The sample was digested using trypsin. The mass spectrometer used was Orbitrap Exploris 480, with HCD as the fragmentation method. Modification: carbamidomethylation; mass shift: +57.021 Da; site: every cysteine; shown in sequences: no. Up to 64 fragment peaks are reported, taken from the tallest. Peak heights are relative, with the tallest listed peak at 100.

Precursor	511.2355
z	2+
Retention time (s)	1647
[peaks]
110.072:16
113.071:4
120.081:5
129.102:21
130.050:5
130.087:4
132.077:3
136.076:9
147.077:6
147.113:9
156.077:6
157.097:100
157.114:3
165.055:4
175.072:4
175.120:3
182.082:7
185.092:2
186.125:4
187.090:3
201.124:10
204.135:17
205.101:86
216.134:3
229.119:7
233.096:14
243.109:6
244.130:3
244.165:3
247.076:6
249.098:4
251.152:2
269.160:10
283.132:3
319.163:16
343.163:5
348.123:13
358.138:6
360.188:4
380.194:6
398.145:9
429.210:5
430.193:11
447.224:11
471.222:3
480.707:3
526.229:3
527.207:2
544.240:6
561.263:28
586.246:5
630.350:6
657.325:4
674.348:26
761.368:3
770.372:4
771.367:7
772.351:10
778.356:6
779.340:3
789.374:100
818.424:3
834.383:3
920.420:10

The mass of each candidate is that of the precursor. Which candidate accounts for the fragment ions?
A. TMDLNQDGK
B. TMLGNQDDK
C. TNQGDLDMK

A fits best.

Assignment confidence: confident, 99%
Fragment ions:
m/z 147.113: y1 +K
m/z 204.135: y2 +G
m/z 319.163: y3 +D
m/z 447.224: y4 +Q
m/z 561.263: y5 +N
m/z 674.348: y6 +L
m/z 789.374: y7 +D
m/z 920.420: y8 +M
m/z 233.096: b2 +TM
m/z 348.123: b3 +D
m/z 129.102: y1-H2O
m/z 130.087: y1-NH3
m/z 186.125: y2-H2O
m/z 429.210: y4-H2O
m/z 430.193: y4-NH3
m/z 544.240: y5-NH3
m/z 657.325: y6-NH3
m/z 771.367: y7-H2O
m/z 772.351: y7-NH3
m/z 205.101: a2
m/z 201.124: int DL-CO
m/z 229.119: int DL
m/z 243.109: int NQ
m/z 247.076: int MD
m/z 343.163: int DLN
m/z 358.138: int NQD
m/z 471.222: int DLNQ